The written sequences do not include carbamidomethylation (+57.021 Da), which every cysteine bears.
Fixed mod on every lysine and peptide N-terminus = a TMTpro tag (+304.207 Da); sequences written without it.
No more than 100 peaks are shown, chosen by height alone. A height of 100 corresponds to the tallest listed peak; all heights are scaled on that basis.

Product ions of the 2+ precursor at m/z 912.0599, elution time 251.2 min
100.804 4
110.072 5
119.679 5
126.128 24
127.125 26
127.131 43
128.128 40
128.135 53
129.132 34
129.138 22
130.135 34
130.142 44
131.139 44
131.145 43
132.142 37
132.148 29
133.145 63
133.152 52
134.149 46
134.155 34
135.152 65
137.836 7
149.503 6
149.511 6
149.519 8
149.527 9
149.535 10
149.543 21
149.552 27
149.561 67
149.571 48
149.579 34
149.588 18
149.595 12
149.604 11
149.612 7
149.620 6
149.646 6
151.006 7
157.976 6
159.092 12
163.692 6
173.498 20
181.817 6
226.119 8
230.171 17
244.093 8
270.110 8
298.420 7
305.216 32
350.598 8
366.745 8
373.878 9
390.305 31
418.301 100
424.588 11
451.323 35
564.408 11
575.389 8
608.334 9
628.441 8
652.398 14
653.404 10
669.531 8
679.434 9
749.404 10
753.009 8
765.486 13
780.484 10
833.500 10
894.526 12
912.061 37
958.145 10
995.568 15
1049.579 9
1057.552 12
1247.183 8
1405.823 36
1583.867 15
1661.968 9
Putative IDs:
1. LPISLTNTDLK: high
Theoretical neutral mass: 1822.1061 Da; Matched intensity: 64%; Species: Mus musculus; Measured neutral mass: 1822.105 Da
Identified fragments: 418.301 is b1; 135.152 is tag reporter; 133.145 is tag reporter; 128.135 is tag reporter; 133.152 is tag reporter; 134.149 is tag reporter; 130.142 is tag reporter; 131.139 is tag reporter; 131.145 is tag reporter; 127.131 is tag reporter; 128.128 is tag reporter; 132.142 is tag reporter; 912.061 is precursor²⁺; 1405.823 is y10; 451.323 is y1; 130.135 is tag reporter; 134.155 is tag reporter; 129.132 is tag reporter; 305.216 is intact tag; 390.305 is a1; 132.148 is tag reporter; 127.125 is tag reporter; 126.128 is tag reporter; 129.138 is tag reporter; 995.568 is y6; 894.526 is y5; 564.408 is y2; 780.484 is y4; 679.434 is y3; 628.441 is b3

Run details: Derived from Mus musculus. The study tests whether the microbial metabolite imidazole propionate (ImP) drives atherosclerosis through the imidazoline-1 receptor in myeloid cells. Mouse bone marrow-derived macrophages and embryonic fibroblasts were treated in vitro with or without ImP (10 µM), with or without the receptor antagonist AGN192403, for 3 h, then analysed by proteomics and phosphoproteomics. Enzyme used for proteolysis: trypsin. Tandem mass spectra were obtained on Orbitrap Fusion by means of HCD fragmentation.